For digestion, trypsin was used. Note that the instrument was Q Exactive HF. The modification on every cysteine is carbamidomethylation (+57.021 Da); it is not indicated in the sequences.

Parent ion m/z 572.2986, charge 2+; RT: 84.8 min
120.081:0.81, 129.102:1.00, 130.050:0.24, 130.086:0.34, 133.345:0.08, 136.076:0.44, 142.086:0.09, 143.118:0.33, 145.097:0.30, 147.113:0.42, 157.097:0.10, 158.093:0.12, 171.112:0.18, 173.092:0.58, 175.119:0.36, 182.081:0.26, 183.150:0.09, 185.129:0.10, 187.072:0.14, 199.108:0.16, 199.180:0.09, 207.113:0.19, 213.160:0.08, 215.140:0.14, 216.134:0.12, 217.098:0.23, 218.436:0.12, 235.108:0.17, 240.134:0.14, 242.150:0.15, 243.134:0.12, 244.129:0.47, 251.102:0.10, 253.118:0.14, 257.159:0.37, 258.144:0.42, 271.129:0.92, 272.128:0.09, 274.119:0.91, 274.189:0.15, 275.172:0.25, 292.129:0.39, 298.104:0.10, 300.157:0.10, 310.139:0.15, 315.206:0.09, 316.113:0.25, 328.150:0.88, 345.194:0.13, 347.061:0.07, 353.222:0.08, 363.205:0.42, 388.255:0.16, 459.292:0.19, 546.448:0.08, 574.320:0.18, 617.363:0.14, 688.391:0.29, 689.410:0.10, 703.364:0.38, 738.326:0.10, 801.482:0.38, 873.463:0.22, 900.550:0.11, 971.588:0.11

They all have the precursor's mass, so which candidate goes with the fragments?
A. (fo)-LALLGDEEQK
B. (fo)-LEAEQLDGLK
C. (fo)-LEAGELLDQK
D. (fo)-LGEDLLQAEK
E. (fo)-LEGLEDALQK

E; (fo)-LEGLEDALQK. Count of matched b and y ions: 3 for A, 4 for B, 5 for C, 4 for D and 10 for E.

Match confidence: highly likely, 85%
Fragment annotation: y1 at 147.113, y2 at 275.172, y3 at 388.255, y4 at 459.292, y5 at 574.320, y6 at 703.364, y8 at 873.463, b1 at 142.086, b2 at 271.129, b3 at 328.150, y1-H2O at 129.102, y1-NH3 at 130.086, y2-H2O at 257.159, y2-NH3 at 258.144, b2-H2O at 253.118, b3-H2O at 310.139, b7-H2O at 738.326, a2 at 243.134, a3 at 300.157, internal EDA-H2O at 298.104, internal EDA at 316.113